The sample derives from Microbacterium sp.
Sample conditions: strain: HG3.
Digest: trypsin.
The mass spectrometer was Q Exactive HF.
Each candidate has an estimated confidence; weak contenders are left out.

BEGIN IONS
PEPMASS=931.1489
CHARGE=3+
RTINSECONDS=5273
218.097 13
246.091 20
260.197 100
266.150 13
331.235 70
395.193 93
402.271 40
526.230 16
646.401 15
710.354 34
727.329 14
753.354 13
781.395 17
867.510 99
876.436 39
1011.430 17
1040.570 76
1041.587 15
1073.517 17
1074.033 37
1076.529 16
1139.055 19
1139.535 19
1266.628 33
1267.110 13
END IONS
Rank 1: [-17.0265]-QQEIRDEEASRAEIIPPAEMLAAIK
Conf.: probable, 90%
Modified residues: cyclisation to pyroglutamate on the N-terminus; Formula: C120H199N33O41S; Calculated monoisotopic mass: 2790.4222 Da; Bond coverage: 8 of 24; Measured neutral mass: 2790.425 Da; Stretches of unproven order: Q1-D6, A9-I15, P16-E19, I24-K25
What each peak is: y2 = 260.197, internal-PPA = 266.150, y3 = 331.235, internal-PPAE = 395.193, y4 = 402.271, y6 = 646.401, b6 = 753.354, b15²⁺ = 876.436, b8 = 1011.430, y10 = 1040.570, b19²⁺ = 1073.517, b20²⁺ = 1139.055, b23²⁺ = 1266.628